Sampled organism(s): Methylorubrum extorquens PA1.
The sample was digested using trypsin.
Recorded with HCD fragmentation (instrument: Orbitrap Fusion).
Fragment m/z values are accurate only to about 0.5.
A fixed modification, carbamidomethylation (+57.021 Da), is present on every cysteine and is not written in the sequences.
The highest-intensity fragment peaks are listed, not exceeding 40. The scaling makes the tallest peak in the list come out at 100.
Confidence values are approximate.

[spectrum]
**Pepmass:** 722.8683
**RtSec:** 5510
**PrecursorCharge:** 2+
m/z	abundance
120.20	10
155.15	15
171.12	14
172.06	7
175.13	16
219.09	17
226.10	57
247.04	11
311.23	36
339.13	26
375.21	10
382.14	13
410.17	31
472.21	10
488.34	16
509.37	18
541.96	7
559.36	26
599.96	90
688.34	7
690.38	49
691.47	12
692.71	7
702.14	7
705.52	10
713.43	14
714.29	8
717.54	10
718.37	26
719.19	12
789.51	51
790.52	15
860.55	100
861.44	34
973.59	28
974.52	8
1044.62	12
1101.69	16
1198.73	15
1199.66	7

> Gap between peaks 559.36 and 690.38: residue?
A difference of 131.02 is observed; it matches methionine (M), residue mass 131.04.

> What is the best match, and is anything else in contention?
DMPGAIAVMALAER, probability 99%

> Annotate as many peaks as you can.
[(175.13, "y1"), (219.09, "a2"), (247.04, "b2"), (375.21, "y3"), (472.21, "b5"), (488.34, "y4"), (559.36, "y5"), (599.96, "y12++"), (690.38, "y6"), (691.47, "y6 M+1"), (789.51, "y7"), (790.52, "y7 M+1"), (860.55, "y8"), (861.44, "y8 M+1"), (973.59, "y9"), (974.52, "y9 M+1"), (1044.62, "y10"), (1101.69, "y11"), (1198.73, "y12"), (1199.66, "y12 M+1")]

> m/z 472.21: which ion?
m/z 472.21 corresponds to b5, i.e. the first 5 residues (DMPGA), charge 1+.

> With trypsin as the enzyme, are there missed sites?
No.